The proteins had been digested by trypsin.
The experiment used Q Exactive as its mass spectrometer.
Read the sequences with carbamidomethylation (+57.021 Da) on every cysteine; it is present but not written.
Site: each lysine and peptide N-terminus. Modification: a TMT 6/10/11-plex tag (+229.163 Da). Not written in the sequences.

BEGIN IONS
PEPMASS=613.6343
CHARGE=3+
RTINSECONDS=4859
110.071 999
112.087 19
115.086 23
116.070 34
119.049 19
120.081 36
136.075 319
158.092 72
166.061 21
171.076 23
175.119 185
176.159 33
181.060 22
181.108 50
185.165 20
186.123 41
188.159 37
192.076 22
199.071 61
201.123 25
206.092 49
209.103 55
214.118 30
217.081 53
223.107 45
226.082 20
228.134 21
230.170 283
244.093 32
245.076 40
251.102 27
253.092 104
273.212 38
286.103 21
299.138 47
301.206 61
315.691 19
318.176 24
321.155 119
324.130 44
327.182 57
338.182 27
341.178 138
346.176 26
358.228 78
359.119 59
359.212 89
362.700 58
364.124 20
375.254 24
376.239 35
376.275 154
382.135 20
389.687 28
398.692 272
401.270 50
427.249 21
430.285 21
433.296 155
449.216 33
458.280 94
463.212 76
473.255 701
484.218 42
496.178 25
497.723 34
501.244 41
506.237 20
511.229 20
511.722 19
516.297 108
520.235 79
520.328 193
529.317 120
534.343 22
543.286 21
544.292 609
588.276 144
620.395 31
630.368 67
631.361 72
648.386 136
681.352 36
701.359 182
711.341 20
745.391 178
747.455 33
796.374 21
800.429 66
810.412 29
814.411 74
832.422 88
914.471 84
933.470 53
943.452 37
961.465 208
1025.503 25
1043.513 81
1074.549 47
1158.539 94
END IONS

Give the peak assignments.
y_1 175.12
y_2 338.18
y_3 501.24
y_4 588.28
y_5 701.36
y_6 800.43
y_7 914.47
y_8 1043.51
y_9 1158.54
b_1 301.21
b_2 358.23
b_3 473.26
b_4 544.29
b_5 681.35
b_5^2+ 341.18
b_6 796.37
b_6^2+ 398.69
b_7^2+ 463.21
b_8^2+ 520.24
y_1-NH3 158.09
y_2-NH3 321.16
y_3-NH3 484.22
y_8-H2O 1025.50
b_6-H2O^2+ 389.69
b_8-H2O^2+ 511.23
b_8-NH3^2+ 511.72
a_1 273.21
a_4 516.30
internal-AH-CO 181.11
internal-NV-CO 186.12
internal-LS 201.12
internal-AH 209.10
internal-NV 214.12
internal-DE-CO 217.08
internal-SY-CO 223.11
internal-EN-H2O 226.08
internal-EN 244.09
internal-DE 245.08
internal-SY 251.10
internal-HD 253.09
internal-N(+0.98)AH 324.13
internal-DEN 359.12
internal-HDE-H2O 364.12
internal-HDE 382.14
internal-HDEN 496.18
imm H 110.07
imm R-NH3 112.09
imm Y 136.08
intact tag 230.17

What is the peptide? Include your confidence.
* AGN(+0.98)AHDENVLSYYR, probability 0.98

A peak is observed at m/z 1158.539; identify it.
The signal at m/z 1158.539 is annotated y_9: the last 9 residues (DENVLSYYR), charge 1+.

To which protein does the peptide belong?
Inositol 1,4,5-trisphosphate-gated calcium channel ITPR3 (ITPR3, Q14573), residues 717 to 730.

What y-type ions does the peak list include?
y1, y2, y3, y4, y5, y6, y7, y8 and y9.

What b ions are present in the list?
b1, b2, b3, b4, b5, b6, b7 and b8.